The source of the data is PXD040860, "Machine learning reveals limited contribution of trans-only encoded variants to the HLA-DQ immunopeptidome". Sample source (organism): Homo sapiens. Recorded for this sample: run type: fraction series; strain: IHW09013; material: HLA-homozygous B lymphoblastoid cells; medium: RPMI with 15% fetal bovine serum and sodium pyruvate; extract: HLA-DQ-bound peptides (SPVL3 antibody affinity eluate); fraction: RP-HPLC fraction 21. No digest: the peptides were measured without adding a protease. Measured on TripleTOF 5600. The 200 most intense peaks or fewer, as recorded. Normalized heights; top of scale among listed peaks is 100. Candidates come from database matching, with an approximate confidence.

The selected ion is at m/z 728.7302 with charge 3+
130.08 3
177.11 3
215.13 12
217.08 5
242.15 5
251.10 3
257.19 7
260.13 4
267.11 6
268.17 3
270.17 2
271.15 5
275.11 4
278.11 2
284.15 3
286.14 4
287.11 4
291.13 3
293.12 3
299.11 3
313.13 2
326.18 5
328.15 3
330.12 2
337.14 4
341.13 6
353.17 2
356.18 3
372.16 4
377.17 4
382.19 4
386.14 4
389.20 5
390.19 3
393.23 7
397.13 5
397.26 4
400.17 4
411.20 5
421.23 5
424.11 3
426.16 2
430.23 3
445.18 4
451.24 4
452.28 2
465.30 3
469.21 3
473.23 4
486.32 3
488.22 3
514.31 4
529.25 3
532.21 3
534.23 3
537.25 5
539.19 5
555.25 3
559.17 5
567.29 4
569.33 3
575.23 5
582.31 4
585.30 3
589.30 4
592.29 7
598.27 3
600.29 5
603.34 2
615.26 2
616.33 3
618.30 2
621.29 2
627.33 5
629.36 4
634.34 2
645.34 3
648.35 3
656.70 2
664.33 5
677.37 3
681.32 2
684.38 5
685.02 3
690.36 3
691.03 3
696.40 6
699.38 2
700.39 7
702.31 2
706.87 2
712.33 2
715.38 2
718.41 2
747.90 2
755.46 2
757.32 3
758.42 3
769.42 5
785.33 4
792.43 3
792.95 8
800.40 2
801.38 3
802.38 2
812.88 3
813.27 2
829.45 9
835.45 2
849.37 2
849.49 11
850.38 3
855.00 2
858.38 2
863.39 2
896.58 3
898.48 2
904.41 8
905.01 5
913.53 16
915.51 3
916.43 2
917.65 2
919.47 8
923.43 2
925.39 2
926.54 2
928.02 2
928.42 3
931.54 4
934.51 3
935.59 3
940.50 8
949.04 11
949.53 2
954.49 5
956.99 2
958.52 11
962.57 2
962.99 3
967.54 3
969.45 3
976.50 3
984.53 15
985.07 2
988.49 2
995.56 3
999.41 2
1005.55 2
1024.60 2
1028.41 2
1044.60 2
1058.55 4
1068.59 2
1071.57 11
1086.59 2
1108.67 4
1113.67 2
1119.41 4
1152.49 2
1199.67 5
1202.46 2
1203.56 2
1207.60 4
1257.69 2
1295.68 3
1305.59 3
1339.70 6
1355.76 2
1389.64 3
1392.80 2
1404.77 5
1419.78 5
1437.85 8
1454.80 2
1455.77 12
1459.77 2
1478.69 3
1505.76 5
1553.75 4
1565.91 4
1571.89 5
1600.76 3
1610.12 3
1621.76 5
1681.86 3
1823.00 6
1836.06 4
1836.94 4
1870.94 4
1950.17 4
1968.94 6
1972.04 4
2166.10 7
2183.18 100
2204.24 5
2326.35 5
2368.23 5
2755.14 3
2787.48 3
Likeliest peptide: DTAAQITQRKLEAARAAEQL 99%
Mods: none | Calculated mass: 2183.1658 Da | Explained intensity: 20% | Backbone bonds with an ion: 12 of 19 | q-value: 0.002 | Protein match: HLA class I histocompatibility antigen, C alpha chain (HLA-C, P10321) | Measured neutral mass: 2183.169 Da | Order taken from the database: D1-T2, T7-R9, A14-A17, Q19-L20
Fragment assignments:
389.20	y3+
758.42	y7+
829.45	y8+
958.52	y9+
1071.57	y10+
1199.67	y11+
792.95	y14++
849.49	y15++
913.53	y16++
949.04	y17++
984.53	y18++
656.70	y18+++
217.08	b2+
600.29	b6+
1355.76	b12+
898.48	b17++
962.99	b18++
242.15	y2-H2O+
372.16	y3-NH3+
940.50	y9-H2O+
905.01	y16-NH3++
341.13	b4-H2O+
469.21	b5-H2O+
582.31	b6-H2O+
954.49	b18-NH3++
260.13	a3+
514.31	internal-TQRK
949.53	y17++ M+1